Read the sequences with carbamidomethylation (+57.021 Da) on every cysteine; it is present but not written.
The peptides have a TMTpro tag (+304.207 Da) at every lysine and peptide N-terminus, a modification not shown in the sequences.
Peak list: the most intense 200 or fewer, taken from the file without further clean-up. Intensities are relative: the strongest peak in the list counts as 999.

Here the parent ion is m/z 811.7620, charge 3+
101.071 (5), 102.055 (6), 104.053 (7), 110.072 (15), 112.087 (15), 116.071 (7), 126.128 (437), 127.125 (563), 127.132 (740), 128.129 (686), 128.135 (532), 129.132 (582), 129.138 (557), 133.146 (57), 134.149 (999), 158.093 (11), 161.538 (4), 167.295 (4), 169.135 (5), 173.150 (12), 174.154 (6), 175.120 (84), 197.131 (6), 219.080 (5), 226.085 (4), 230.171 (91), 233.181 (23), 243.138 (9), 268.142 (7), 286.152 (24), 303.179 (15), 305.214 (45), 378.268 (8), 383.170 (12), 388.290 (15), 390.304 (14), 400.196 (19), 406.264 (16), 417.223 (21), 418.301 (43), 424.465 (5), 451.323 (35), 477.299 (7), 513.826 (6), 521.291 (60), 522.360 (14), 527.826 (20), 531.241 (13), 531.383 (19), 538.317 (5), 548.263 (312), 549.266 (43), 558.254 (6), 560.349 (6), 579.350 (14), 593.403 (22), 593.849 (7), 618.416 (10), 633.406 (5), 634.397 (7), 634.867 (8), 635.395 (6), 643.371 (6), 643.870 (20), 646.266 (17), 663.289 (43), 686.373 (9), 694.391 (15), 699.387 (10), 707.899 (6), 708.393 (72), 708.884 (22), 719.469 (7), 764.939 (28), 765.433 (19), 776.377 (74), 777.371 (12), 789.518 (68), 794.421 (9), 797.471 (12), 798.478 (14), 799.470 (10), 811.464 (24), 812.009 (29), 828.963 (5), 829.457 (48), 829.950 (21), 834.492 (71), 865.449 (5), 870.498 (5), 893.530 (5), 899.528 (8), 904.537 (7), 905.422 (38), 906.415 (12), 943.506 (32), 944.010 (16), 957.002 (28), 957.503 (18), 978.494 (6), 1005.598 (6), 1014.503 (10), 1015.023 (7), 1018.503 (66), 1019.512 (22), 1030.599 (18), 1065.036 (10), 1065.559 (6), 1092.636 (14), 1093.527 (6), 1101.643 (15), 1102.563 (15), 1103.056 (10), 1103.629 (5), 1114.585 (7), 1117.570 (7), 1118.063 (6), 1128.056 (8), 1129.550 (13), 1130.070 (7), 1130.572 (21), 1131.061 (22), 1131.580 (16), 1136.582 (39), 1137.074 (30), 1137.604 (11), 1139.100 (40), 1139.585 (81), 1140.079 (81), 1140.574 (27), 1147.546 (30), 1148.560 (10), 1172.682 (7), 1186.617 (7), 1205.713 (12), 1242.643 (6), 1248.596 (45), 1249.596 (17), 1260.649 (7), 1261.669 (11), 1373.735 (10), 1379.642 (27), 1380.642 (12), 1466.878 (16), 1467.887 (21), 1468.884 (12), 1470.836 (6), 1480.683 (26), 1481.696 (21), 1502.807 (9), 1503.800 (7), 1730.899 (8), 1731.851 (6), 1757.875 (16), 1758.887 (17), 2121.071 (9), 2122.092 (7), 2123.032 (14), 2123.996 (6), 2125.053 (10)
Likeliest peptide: TDKTMTELEIDMNQR (99%)
Modified residues: only the fixed ones
Theoretical neutral mass: 2432.2536 Da
Error: +4.3 ppm
Share of listed intensity explained: 80%
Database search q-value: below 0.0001
Protein match: Ubiquitin carboxyl-terminal hydrolase 5 (Usp5, P56399)
Stretches of unproven order: none
Identified fragments:
  101.071 imm Q
  102.055 imm E
  104.053 imm M
  112.087 imm R-17
  126.128 reporter ion
  127.125 reporter ion
  127.132 reporter ion
  128.129 reporter ion
  128.135 reporter ion
  129.132 reporter ion
  129.138 reporter ion
  133.146 reporter ion
  134.149 reporter ion
  158.093 y1-17
  175.120 y1
  286.152 y2-17
  303.179 y2
  305.214 tag ion
  378.268 a1
  400.196 y3-17
  406.264 b1
  417.223 y3
  477.299 b3(2+)
  521.291 b2
  527.826 b4(2+)
  531.241 y4-17
  548.263 y4
  549.266 y4 iso1
  634.867 b6-18(2+)
  643.870 b6(2+)
  646.266 y5-17
  663.289 y5
  699.387 b7-18(2+)
  708.393 b7(2+)
  764.939 b8(2+)
  776.377 y6
  829.457 b9(2+)
  905.422 y7
  943.506 b11(2+)
  944.010 b11(2+) iso1
  957.002 y13(2+)
  957.503 y13(2+) iso1
  1014.503 y14(2+)
  1018.503 y8
  1019.512 y8 iso1
  1147.546 y9
  1248.596 y10
  1249.596 y10 iso1
  1379.642 y11
  1380.642 y11 iso1
  1480.683 y12
  1481.696 y12 iso1

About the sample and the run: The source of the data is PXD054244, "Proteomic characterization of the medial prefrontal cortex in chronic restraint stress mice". Organism of origin: Mus musculus. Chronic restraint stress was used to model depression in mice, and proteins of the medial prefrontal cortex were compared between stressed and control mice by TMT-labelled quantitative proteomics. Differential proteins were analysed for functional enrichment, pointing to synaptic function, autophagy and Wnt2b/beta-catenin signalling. The peptides come from proteins digested with trypsin. Tandem mass spectra were obtained on Orbitrap Fusion Lumos.